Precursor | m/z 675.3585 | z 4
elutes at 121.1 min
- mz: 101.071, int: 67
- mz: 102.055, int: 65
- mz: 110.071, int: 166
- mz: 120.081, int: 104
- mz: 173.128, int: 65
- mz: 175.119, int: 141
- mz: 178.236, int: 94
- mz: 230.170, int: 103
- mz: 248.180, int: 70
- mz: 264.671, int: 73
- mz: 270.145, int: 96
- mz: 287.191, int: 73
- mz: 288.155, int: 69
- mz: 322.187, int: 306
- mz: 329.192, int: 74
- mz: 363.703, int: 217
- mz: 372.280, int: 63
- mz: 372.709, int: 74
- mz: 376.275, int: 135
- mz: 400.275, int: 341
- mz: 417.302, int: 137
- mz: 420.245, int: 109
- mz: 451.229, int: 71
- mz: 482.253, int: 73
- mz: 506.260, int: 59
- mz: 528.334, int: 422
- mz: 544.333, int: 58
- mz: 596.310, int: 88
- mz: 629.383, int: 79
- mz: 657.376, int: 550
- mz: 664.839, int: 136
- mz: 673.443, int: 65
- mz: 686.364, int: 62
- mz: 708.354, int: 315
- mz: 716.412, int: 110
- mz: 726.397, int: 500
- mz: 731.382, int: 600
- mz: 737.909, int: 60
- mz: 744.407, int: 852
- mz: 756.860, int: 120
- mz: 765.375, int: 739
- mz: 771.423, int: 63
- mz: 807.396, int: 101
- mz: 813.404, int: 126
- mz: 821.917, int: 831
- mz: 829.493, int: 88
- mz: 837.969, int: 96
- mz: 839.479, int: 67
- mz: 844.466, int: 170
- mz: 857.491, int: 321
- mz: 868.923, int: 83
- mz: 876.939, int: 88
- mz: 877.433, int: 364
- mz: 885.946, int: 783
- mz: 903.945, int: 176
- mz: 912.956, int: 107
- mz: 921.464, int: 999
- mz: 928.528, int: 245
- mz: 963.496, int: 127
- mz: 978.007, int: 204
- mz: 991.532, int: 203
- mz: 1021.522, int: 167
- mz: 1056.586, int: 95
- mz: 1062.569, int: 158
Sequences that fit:
1. (tmt)-GLQESLAQLNSHLDRQVEEFR	99%
Mods: a TMT 6/10/11-plex tag on the N-terminus
Elemental formula: C113[13C]4H189N34[15N]O38
Share of listed intensity explained: 77%
Bond coverage: 17 of 20
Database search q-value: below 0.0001
Protein: Apolipoprotein A-IV (APOA4, M3W955)
Location: 284-304
Species: Felis catus
Precursor neutral mass: 2697.405 Da
Order not shown by the fragments: L13-D14, Q16-E18
Peak assignments: 175.119 y1, 322.187 y2, 451.229 y3, 807.396 y6, 963.496 y7, 482.253 y7 2+, 596.310 y9 2+, 664.839 y10 2+, 708.354 y11 2+, 765.375 y12 2+, 821.917 y13 2+, 885.946 y14 2+, 921.464 y15 2+, 978.007 y16 2+, 1021.522 y17 2+, 287.191 b1, 400.275 b2, 528.334 b3, 657.376 b4, 744.407 b5, 857.491 b6, 928.528 b7, 1056.586 b8, 756.860 y12-NH3 2+, 813.404 y13-NH3 2+, 876.939 y14-H2O 2+, 877.433 y14-NH3 2+, 912.956 y15-NH3 2+, 726.397 b5-H2O, 839.479 b6-H2O, 372.280 a2, 629.383 a4, 716.412 a5, 829.493 a6, 101.071 Imm-Q, 102.055 Imm-E, 110.071 Imm-H, 120.081 Imm-F, 230.170 whole tag

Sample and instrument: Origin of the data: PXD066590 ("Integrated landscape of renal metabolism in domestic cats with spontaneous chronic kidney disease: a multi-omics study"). The sample was obtained from Felis catus. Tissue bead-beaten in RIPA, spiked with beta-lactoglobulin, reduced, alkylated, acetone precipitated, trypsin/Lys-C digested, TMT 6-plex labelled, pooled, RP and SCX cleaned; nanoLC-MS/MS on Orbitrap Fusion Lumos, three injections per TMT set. Sample details: material: kidney medulla. Proteolysis: trypsin. MS/MS acquired on Orbitrap Fusion Lumos.